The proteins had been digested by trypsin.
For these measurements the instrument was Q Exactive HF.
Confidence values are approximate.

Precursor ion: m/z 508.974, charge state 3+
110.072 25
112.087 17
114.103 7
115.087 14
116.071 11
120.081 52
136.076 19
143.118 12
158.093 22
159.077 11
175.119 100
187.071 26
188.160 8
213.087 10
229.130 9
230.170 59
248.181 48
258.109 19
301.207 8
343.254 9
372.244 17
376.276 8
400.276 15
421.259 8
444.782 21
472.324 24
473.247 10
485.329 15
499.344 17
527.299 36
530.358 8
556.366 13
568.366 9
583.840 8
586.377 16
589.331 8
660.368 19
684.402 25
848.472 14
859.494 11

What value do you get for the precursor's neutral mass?
It comes to 1523.900 Da, via (m/z − 1.00728) × 3.

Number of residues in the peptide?
12 amino acid residues.

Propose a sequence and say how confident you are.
{"(tmt)-AAIAERPDLLAR": "99%"}

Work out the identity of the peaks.
112.087 is immonium R-NH3 | 158.093 is y1-NH3 | 175.119 is y1 | 229.130 is y2-NH3 | 230.170 is cleaved tag | 301.207 is b1 | 372.244 is b2 | 421.259 is b6^2 | 472.324 is y4 | 485.329 is b3 | 527.299 is b8^2 | 556.366 is b4 | 583.840 is b9^2 | 684.402 is y6

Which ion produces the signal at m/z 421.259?
The signal at m/z 421.259 corresponds to b6^2, namely the first 6 residues (AAIAER), charge 2+.

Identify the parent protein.
Glycosyltransferase RgtA/B/C/D-like domain-containing protein (Synpcc7942_2246, Q31KZ3), residues 397 to 408; it is shared, with other genes numbering 1.

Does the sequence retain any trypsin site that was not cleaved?
Missed sites: 0.